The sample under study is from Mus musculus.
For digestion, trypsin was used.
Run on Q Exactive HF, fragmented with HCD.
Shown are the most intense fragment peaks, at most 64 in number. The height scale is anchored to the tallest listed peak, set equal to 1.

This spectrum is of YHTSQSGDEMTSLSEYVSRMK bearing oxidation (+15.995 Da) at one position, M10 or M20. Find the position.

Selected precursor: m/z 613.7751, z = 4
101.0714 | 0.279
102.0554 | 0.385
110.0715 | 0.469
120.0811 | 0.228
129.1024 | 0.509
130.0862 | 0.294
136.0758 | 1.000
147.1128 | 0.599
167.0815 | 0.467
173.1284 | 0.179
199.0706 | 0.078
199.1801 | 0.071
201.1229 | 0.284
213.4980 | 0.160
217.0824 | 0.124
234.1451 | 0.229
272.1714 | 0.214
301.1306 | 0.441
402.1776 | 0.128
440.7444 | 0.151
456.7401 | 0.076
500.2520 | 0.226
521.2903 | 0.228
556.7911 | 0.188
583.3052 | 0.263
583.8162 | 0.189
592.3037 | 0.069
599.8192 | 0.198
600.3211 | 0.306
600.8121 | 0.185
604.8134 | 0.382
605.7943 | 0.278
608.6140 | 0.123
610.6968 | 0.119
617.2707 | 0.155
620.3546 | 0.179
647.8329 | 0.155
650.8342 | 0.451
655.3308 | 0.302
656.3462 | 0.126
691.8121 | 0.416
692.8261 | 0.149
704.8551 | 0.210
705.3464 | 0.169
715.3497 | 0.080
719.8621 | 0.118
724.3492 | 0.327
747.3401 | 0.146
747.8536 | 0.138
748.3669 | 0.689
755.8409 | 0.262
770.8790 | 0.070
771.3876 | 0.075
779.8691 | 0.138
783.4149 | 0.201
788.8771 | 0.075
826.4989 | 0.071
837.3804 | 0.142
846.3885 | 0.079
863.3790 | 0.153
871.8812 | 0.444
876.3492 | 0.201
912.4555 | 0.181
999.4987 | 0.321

The signal assigned to y4 at 521.2903, y11 2+ at 650.8342 and y8 at 999.4987 is compatible with M10 and not with M20. M10 carries the modification: YHTSQSGDEM[Oxidation]TSLSEYVSRMK.

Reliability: 99%
Peak assignments: 101.07 is imm. Q, 102.06 is imm. E, 110.07 is imm. H, 129.10 is y1-H2O, 130.09 is y1-NH3, 136.08 is imm. Y, 147.11 is y1, 173.13 is int SL-CO, 199.07 is int SE-H2O, 201.12 is int SL, 217.08 is int SE, 301.13 is b2, 402.18 is b3, 456.74 is y7 2+, 500.25 is y8 2+, 521.29 is y4, 556.79 is y9 2+, 617.27 is b5, 620.35 is y5, 650.83 is y11 2+, 715.35 is y12-H2O 2+, 724.35 is y12 2+, 779.87 is y13-H2O 2+, 783.41 is y6, 788.88 is y13 2+, 837.38 is y14-H2O 2+, 846.39 is y14 2+, 876.35 is b8, 912.46 is y7, 999.50 is y8